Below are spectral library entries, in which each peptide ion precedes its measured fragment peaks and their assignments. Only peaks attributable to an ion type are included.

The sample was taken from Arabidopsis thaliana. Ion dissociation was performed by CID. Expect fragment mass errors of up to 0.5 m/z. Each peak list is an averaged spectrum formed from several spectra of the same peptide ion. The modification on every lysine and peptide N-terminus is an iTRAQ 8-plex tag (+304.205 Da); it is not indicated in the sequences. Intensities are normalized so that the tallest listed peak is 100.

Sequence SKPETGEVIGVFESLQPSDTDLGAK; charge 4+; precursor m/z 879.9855
522.45	19	y(2)+
692.57	13	y(4)+
775.45	31	b(9)++
906.79	23	y(14)++
991.81	47	b(13)++
1023.50	37	y(7)+
1091.94	35	b(15)++
1207.62	100	y(9)+
Assignment confidence: high, 99%

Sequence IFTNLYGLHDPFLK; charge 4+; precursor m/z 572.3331
282.88	19	y(2)++
418.44	6	b(1)+
451.35	84	y(1)+
452.45	8	y(1)+ iso1
465.75	21	y(9)+++
564.45	20	y(2)+
604.95	14	b(8)-H2O++
615.85	38	y(8)++
666.33	7	b(3)+
682.48	12	b(9)++
697.44	100	y(9)++
788.47	30	b(11)++
893.59	13	b(5)+
918.70	13	b(13)++
Assignment confidence: high, 99%

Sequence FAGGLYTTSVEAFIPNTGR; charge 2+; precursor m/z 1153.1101
544.30	100	y(5)+
545.29	19	y(5)+ iso1
637.45	14	b(4)+
804.55	17	y(7)+
885.52	6	a(6)+
913.58	23	b(6)+
914.59	9	b(6)+ iso1
996.57	11	b(7)-H2O+
1014.68	7	b(7)+
1097.67	9	b(8)-H2O+
1185.66	4	b(9)-NH3+
1190.64	20	y(11)+
1301.78	8	b(10)+
1430.85	32	b(11)+
1431.74	21	b(11)+ iso1
1473.93	3	a(12)+
1501.82	23	b(12)+
1502.92	15	b(12)+ iso1
1555.79	37	y(14)+
1556.76	25	y(14)+ iso1
1648.96	45	b(13)+
1649.97	37	b(13)+ iso1
1762.07	76	b(14)+
1763.01	59	b(14)+ iso1
1765.82	4	y(17)-NH3+
1783.10	27	y(17)+
1784.01	24	y(17)+ iso1
1836.97	5	y(18)-NH3+
1853.98	33	y(18)+
1854.98	32	y(18)+ iso1
Assignment confidence: high, 99%

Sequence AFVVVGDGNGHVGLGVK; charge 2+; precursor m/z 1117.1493
495.51	7	a(2)+
777.56	34	y(5)+
820.55	35	b(5)+
821.59	11	b(5)+ iso1
877.62	14	b(6)+
892.17	6	b(16)++
992.65	100	b(7)+
1224.77	8	y(10)-NH3+
1356.99	12	y(11)+
1396.82	6	y(12)-NH3+
1413.79	38	y(12)+
1513.88	12	b(13)+
1612.03	22	y(14)+
1782.93	22	b(16)+
1840.04	2	y(16)-H2O+
1858.13	8	y(16)+
Assignment confidence: high, 99%